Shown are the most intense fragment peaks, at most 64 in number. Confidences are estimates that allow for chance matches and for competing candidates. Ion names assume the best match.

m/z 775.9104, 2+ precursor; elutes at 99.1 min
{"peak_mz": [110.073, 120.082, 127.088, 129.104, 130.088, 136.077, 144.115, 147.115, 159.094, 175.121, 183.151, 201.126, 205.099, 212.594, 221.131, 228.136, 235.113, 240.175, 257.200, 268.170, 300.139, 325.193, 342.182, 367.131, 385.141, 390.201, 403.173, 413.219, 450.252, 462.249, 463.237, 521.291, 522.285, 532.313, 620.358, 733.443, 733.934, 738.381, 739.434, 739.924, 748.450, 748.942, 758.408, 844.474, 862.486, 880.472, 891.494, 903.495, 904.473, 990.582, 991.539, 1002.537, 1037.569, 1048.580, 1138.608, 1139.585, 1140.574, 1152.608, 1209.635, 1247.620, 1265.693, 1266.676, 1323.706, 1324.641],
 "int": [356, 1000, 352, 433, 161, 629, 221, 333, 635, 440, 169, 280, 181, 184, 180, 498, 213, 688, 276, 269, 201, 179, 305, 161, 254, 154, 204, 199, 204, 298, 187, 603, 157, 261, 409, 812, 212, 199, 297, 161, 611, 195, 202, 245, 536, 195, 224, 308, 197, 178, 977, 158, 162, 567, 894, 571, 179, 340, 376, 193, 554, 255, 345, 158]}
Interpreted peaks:
y1+: 175.121
y3+: 450.252
y4+: 521.291
y5+: 620.358
y6+: 733.443
y7+: 862.486
y8+: 991.539
y9+: 1138.608
y10+: 1209.635
y11+: 1323.706
b2+: 228.136
b3+: 342.182
b4+: 413.219
y7-H2O+: 844.474
imm F: 120.082
First choice: LNNAFEELVAFQR
Reliability: firm
Lower-ranked matches: none in contention
Modified residues: none
Bond coverage: 10 of 12
Protein match: DNA replication licensing factor MCM3 (MCM3, P25205)
Location: 66-78
Taxon: Homo sapiens
Neutral mass: 1549.806 Da
Order not shown by the fragments: L1-N2, F11-Q12

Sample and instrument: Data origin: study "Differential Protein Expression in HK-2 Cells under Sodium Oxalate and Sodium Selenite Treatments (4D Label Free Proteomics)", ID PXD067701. Taxon: Homo sapiens. Sample conditions: strain: HK-2; material: cells; treatment: sodium oxalate. Digestion: trypsin. The measurements used Q Exactive as the mass spectrometer and HCD for fragmentation.